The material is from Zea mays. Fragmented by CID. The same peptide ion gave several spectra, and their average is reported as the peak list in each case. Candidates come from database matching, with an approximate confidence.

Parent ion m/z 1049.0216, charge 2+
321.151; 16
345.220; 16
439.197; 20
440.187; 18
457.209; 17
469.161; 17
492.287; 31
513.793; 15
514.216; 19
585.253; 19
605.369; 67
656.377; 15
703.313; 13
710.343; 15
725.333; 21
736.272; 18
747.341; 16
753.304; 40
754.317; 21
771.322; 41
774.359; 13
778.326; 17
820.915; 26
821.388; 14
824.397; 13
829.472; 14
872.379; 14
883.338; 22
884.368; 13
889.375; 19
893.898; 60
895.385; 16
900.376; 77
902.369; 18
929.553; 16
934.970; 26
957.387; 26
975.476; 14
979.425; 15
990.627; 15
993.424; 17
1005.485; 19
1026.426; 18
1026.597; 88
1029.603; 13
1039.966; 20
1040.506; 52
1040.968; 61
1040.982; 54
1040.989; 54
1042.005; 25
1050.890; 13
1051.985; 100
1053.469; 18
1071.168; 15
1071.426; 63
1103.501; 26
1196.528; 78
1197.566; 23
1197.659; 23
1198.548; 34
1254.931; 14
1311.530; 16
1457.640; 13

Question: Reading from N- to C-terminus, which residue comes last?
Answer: Arginine, i.e. R.

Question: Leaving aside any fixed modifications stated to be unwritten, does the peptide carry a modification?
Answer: The answer is no.

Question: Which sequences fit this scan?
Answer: NNVEGAGEEGNPPQVLFGLR (prob. 0.99)

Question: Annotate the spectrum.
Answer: y9 (1026.597) | b9 (900.376) | y5 (605.369) | b11 (1071.426) | parent-NH3++ (1040.506) | b8 (771.322) | b8-H2O (753.304) | y4 (492.287) | y16++ (820.915) | b10 (957.387) | y18++ (934.970) | y11 (1197.659) | b9-NH3 (883.338) | b8-H2O M+1 (754.317) | b4-H2O (439.197) | b6 (585.253) | b5 (514.216) | b4 (457.209) | y3 (345.220) | y8 (929.553)

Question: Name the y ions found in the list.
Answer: y3, y4, y5, y8, y9, y11, y16 and y18.

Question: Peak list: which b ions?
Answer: b4, b5, b6, b8, b9, b10 and b11.

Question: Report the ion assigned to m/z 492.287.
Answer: m/z 492.287 corresponds to y4, i.e. the last 4 residues (FGLR), charge 1+.